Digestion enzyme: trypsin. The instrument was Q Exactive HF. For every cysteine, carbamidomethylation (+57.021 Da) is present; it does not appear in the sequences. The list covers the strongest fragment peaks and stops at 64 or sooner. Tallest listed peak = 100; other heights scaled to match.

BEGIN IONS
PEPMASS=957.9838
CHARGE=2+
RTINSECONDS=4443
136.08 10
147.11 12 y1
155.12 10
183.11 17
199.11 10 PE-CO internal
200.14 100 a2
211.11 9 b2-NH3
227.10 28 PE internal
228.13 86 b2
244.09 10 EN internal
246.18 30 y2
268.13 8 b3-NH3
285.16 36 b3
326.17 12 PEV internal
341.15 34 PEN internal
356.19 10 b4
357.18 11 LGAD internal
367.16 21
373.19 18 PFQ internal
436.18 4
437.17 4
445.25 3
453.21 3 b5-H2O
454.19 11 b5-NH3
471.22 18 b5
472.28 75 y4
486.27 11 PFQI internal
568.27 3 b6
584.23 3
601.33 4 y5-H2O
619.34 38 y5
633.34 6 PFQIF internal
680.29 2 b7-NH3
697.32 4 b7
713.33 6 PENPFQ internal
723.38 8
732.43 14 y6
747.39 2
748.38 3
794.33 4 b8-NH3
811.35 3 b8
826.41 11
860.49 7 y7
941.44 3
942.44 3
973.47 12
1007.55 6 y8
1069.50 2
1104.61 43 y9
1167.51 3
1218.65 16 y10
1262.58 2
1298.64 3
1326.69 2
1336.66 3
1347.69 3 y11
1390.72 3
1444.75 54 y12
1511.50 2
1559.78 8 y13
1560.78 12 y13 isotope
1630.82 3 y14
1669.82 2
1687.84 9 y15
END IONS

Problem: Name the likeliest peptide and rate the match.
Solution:
* NLGADPENPFQIFPEVK (prob. 0.99)